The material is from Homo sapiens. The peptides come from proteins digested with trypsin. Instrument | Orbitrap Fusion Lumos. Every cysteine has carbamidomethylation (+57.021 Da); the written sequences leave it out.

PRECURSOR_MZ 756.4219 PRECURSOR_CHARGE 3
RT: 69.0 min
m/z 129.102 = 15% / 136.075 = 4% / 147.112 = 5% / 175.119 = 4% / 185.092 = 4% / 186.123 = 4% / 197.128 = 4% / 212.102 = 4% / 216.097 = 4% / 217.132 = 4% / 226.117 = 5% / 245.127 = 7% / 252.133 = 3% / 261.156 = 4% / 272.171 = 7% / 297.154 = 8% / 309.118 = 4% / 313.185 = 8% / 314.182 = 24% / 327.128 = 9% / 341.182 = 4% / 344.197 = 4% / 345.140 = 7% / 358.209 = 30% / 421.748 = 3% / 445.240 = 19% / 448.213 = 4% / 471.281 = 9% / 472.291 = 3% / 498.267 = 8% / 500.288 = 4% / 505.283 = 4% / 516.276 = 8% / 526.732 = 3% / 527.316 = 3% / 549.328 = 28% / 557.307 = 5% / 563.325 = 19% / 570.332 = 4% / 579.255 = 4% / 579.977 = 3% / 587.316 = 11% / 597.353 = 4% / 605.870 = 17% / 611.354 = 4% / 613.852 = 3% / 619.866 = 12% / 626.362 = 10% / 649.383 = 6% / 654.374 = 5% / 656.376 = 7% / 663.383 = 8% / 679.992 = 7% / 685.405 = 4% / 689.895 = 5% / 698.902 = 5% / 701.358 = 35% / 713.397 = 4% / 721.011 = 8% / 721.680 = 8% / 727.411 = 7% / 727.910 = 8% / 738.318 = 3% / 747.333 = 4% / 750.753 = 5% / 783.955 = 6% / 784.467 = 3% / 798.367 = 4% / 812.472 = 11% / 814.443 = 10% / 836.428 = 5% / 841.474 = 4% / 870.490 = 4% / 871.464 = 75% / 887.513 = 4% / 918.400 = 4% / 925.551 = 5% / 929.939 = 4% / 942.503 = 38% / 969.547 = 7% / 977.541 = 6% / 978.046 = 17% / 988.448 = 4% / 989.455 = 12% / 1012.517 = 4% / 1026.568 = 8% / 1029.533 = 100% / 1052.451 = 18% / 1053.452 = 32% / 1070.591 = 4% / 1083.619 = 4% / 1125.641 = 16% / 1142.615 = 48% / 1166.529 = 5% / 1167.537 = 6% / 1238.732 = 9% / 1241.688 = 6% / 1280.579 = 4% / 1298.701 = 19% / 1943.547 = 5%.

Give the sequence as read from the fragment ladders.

The neutral mass calculated from the precursor m/z 756.4219 and charge 3+ is 2266.244 Da.

The y ions, taken from the C-terminus, build up from water plus a proton (19.018):
y1 147.112: +128.094 = K
y2 261.156: +114.044 = N
y3 358.209: +97.053 = P
y4 445.240: +87.031 = S
y5 516.276: +71.036 = A
y6 587.316: +71.040 = A
y7 701.358: +114.042 = N
y8 814.443: +113.085 = L/I
y9 871.464: +57.021 = G
y10 942.503: +71.039 = A
y11 1029.533: +87.030 = S
y12 1142.615: +113.082 = L/I
y13 1241.688: +99.073 = V
y14 1298.701: +57.013 = G
Subtracting the last y ion from MH+: 968.55 = residues not identified by this step

From the N-terminus, the b series, with one proton (1.007) as its origin:
b2 186.123: +185.116 = a gap that may be G + K (this step gives no order)
b3 314.182: +128.059 = Q
b5 498.267: +184.085 = a gap that may be P + S (this step gives no order)
b6 626.362: +128.095 = K
b8 870.490: +244.128 = a gap that may be F + P, or L/I + M (this step gives no order)
b9 969.547: +99.057 = V
b10 1026.568: +57.021 = G
b11 1125.641: +99.073 = V
b12 1238.732: +113.091 = L/I

Reading, N- to C-terminus: <gap 185.116>Q<gap 184.085>K<gap 244.128>VGVLSAGLNAASPNK (unresolved stretches are given as masses). Each L may be isoleucine.

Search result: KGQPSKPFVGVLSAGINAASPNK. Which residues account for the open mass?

KG accounts for the 185.116 gap (calc. 185.116).
PS accounts for the 184.085 gap (calc. 184.085).
PF accounts for the 244.128 gap (calc. 244.121).
Calculated mass 2266.243 Da; observed 2266.244 Da.

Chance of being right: 0.99
What each peak is:
- 147.112: y1
- 261.156: y2
- 358.209: y3
- 445.240: y4
- 516.276: y5
- 587.316: y6
- 701.358: y7
- 814.443: y8
- 871.464: y9
- 942.503: y10
- 1029.533: y11
- 1142.615: y12
- 1241.688: y13
- 1298.701: y14
- 977.541: y20(2+)
- 186.123: b2
- 314.182: b3
- 498.267: b5
- 626.362: b6
- 870.490: b8
- 969.547: b9
- 1026.568: b10
- 1125.641: b11
- 563.325: b11(2+)
- 1238.732: b12
- 619.866: b12(2+)
- 663.383: b13(2+)
- 698.902: b14(2+)
- 727.411: b15(2+)
- 783.955: b16(2+)
- 129.102: y1-H2O
- 341.182: y3-NH3
- 297.154: b3-NH3
- 611.354: b12-NH3(2+)
- 654.374: b13-H2O(2+)
- 689.895: b14-H2O(2+)
- 750.753: precursor-NH3(3+)
- 185.092: PS internal
- 212.102: PN internal
- 216.097: SAG internal
- 217.132: PF-CO internal
- 226.117: QP internal
- 245.127: PF internal
- 313.185: PSK internal
- 344.197: PFV internal
- 472.291: KPFV internal
- 500.288: PFVGV internal
- 557.307: PSKPF internal
- 656.376: PSKPFV internal
- 727.910: b15(2+) M+1